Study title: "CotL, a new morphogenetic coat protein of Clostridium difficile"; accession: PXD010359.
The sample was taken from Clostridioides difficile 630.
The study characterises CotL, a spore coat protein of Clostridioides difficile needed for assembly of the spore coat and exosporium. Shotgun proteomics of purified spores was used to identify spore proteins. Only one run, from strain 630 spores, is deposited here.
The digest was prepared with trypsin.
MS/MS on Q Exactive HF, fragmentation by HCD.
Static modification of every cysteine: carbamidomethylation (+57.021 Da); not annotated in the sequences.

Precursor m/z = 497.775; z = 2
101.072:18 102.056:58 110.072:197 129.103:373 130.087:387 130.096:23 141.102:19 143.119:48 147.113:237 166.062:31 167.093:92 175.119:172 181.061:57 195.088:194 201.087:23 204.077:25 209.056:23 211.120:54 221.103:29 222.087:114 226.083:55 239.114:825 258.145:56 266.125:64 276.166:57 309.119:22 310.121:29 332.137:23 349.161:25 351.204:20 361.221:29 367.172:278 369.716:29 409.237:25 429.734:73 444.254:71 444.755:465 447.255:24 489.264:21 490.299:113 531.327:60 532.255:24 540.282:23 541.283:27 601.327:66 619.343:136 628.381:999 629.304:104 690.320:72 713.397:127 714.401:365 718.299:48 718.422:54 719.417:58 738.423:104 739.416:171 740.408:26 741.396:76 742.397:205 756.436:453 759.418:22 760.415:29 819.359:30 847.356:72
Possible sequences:
* THQPGLSVR	99%
Chemical formula: C42H71N15O13; Calculated monoisotopic mass: 993.5356 Da; Share of listed intensity explained: 46%; Cleavages seen: 6 of 8; Protein: Formate acetyltransferase (Pyruvate formate-lyase) (pflD, Q18AX8); Organism: Clostridioides difficile; Neutral mass: 993.535 Da; Residues whose order the peaks leave open: G5-L6, S7-V8
Peak assignments:
101.072 18 Q immonium
102.056 58 n/a
110.072 197 H immonium
129.103 373 n/a
130.087 387 n/a
130.096 23 n/a
141.102 19 n/a
143.119 48 n/a
147.113 237 n/a
166.062 31 n/a
167.093 92 n/a
175.119 172 y(1)
181.061 57 n/a
195.088 194 n/a
201.087 23 n/a
204.077 25 n/a
209.056 23 n/a
211.120 54 a(2)
221.103 29 b(2)-H2O
222.087 114 n/a
226.083 55 n/a
239.114 825 b(2)
258.145 56 int GLS
266.125 64 int HQ
276.166 57 n/a
309.119 22 n/a
310.121 29 n/a
332.137 23 n/a
349.161 25 b(3)-H2O
351.204 20 n/a
361.221 29 y(3)
367.172 278 b(3)
369.716 29 y(7)-H2O++
409.237 25 n/a
429.734 73 n/a
444.254 71 n/a
444.755 465 n/a
447.255 24 y(8)++
489.264 21 precursor-NH3++
490.299 113 n/a
531.327 60 y(5)
532.255 24 n/a
540.282 23 n/a
541.283 27 n/a
601.327 66 n/a
619.343 136 n/a
628.381 999 y(6)
629.304 104 n/a
690.320 72 n/a
713.397 127 n/a
714.401 365 n/a
718.299 48 n/a
718.422 54 n/a
719.417 58 n/a
738.423 104 y(7)-H2O
739.416 171 y(7)-NH3
740.408 26 n/a
741.396 76 n/a
742.397 205 n/a
756.436 453 y(7)
759.418 22 n/a
760.415 29 n/a
819.359 30 n/a
847.356 72 n/a